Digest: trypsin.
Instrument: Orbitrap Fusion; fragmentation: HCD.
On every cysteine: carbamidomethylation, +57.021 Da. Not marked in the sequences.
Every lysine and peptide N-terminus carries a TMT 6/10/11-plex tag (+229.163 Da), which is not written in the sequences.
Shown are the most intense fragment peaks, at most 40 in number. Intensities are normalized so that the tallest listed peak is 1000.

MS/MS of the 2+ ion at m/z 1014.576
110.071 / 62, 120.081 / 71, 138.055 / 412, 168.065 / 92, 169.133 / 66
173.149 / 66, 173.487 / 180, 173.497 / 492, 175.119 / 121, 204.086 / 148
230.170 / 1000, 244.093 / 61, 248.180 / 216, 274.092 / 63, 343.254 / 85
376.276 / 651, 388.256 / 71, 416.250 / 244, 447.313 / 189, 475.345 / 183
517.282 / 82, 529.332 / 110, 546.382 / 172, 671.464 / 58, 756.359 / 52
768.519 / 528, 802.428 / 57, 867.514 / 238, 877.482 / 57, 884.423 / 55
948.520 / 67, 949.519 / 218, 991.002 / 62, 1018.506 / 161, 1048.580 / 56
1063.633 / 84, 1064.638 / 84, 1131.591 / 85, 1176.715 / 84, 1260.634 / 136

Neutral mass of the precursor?
With 1.00728 as the proton mass, (m/z − 1.00728) × 2 = 2027.137 Da.

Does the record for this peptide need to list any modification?
No, none.

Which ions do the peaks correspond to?
376.28 y1 +K
475.35 y2 +V
671.46 y4 +PV
768.52 y5 +P
416.25 b1 +W
529.33 b2 +I
802.43 b5 +GSE
1018.51 b7 +TD
1131.59 b8 +L
1260.63 b9 +E
388.26 a1
230.17 intact tag

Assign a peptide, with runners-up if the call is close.
WIGSETDLEPPVVK (almost certain, 99%)

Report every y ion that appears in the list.
y1, y2, y4 and y5.

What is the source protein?
Protein phosphatase 1 regulatory subunit (A0A8D1TSZ1), residues 17 to 30 (shared; other genes: 31).